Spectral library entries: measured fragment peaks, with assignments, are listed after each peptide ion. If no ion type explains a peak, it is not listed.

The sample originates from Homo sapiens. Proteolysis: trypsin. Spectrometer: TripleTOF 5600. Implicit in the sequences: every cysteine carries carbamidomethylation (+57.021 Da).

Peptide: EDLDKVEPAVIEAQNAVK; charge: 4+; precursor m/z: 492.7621
1096.539=34% [b10+] 1078.554=17% [b10-H2O+] 997.479=80% [b9+] 979.455=20% [b9-H2O+] 829.388=22% [b7+] 811.391=14% [b7-H2O+] 760.388=18% [b14-H2O++] 759.400=100% [y7+] 742.379=21% [y7-NH3+] 741.399=15% [y7-H2O+]
682.338=27% [b6-H2O+] 630.351=90% [y6+] 581.324=17% [PAVIEA internal] 559.320=42% [y5+] 548.786=30% [b10++] 499.243=17% [b9++] 431.267=24% [y4+] 317.220=20% [y3+] 246.180=14% [y2+] 186.088=14% [NA internal]
147.113=19% [y1+] 86.099=64% [imm(L/I)]
Reliability: 99%